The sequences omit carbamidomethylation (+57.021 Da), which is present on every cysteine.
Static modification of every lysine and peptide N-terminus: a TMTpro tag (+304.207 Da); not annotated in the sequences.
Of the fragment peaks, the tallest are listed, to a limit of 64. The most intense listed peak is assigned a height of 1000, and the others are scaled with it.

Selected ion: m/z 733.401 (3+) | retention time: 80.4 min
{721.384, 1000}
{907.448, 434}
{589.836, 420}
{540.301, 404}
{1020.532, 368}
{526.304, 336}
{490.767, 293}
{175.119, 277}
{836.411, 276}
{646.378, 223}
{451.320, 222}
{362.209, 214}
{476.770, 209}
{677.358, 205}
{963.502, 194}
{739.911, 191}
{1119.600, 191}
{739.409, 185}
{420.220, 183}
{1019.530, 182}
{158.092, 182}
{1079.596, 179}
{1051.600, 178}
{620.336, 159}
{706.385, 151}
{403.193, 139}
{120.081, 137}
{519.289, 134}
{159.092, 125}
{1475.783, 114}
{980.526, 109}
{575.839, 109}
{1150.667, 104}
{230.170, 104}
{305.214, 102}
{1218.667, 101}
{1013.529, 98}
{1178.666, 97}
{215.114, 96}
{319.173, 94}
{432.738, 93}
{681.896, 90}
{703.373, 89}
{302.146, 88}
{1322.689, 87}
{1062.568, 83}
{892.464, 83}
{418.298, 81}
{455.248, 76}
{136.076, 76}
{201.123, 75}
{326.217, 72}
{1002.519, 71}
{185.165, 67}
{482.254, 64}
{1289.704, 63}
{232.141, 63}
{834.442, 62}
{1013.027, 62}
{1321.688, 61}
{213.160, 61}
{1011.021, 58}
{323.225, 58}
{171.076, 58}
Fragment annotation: 120.08 [imm(F)]; 158.09 [y1-NH3]; 159.09 [imm(W)]; 175.12 [y1]; 185.17 [VL-CO internal]; 201.12 [TV internal]; 213.16 [VL internal]; 215.11 [y2-NH3]; 232.14 [y2]; 302.15 [y3-NH3]; 305.21 [cleaved tag]; 319.17 [y3]; 362.21 [b3^2]; 403.19 [y4-NH3]; 420.22 [y4]; 455.25 [b4^2]; 482.25 [b5-NH3^2]; 490.77 [b5^2]; 519.29 [y5]; 540.30 [b6^2]; 589.84 [b7^2]; 620.34 [y6]; 646.38 [b8^2]; 681.90 [b9^2]; 703.37 [y7-H2O]; 706.39 [b3-NH3]; 721.38 [y7]; 739.41 [b10^2]; 739.91 [b10^2 13C]; 836.41 [y8]; 892.46 [b4-NH3]; 907.45 [y9]; 963.50 [b5-NH3]; 980.53 [b5]; 1002.52 [y10-H2O]; 1020.53 [y10]; 1051.60 [a6]; 1062.57 [b6-NH3]; 1079.60 [b6]; 1119.60 [y11]; 1150.67 [a7]; 1178.67 [b7]; 1218.67 [y12]; 1289.70 [y13]; 1475.78 [y14]
First choice: FRDWAVVLADTTVTSGR
Confidence: secure
Modified residues: only the fixed ones; Calculated mass: 2197.1816 Da; Bond coverage: 14 of 16; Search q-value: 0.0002; Protein match: SPRY domain-containing protein 4 (Spryd4, Q4FZT8); Protein positions: 71-87; Order not fixed by the main ion series: F1-D3

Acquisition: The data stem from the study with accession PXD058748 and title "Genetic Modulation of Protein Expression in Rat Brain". Sample: Rattus norvegicus. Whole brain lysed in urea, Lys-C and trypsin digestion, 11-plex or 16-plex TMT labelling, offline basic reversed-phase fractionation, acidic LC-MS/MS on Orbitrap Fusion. Conditions of this sample: material: whole brain. Cleavage enzyme: trypsin. Tandem mass spectra were obtained on Orbitrap Fusion by means of HCD fragmentation.